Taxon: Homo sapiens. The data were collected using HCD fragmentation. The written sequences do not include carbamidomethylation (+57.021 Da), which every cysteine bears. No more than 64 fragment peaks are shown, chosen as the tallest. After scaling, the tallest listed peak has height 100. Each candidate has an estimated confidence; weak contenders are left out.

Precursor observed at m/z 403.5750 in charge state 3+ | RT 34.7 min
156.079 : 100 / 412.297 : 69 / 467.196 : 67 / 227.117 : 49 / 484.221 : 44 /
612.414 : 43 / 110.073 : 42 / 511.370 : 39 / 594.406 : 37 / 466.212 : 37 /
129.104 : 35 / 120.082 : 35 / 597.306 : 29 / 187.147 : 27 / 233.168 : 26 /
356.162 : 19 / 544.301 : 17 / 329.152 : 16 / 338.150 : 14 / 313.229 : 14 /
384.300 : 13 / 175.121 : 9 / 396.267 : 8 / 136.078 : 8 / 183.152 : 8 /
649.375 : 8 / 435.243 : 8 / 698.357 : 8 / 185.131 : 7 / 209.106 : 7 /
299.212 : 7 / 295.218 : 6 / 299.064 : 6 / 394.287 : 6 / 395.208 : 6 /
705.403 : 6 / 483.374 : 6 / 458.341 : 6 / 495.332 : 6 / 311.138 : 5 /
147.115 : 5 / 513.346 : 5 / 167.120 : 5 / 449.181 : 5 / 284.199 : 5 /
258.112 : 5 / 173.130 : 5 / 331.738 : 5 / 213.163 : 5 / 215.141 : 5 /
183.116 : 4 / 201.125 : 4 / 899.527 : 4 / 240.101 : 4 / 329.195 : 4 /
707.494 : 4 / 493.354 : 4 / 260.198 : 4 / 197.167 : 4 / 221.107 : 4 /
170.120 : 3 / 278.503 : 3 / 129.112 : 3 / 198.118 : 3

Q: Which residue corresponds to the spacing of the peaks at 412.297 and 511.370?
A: For a gap of 99.073, the match is valine (V), with residue mass 99.068.

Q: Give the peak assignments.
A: 156.079 (y1), 227.117 (y2), 356.162 (y3), 484.221 (y4), 597.306 (y5), 698.357 (y6), 313.229 (b3), 412.297 (b4), 511.370 (b5), 612.414 (b6), 209.106 (y2-H2O), 338.150 (y3-H2O), 466.212 (y4-H2O), 467.196 (y4-NH3), 183.116 (b2-NH3), 295.218 (b3-H2O), 394.287 (b4-H2O), 493.354 (b5-H2O), 594.406 (b6-H2O), 707.494 (b7-H2O), 384.300 (a4), 483.374 (a5), 173.130 (internal VT-CO), 185.131 (internal AL), 187.147 (internal TI-CO), 201.125 (internal VT), 213.163 (internal LV), 215.141 (internal TI), 240.101 (internal QE-H2O), 258.112 (internal QE), 284.199 (internal ALV), 311.138 (internal QEA-H2O), 329.152 (internal QEA), 110.073 (imm. H)

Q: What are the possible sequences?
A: KALVVTIQEAH
Probability correct: 99%

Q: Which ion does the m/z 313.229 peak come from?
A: The peak at m/z 313.229 is b3: the first 3 residues (KAL), charge 1+.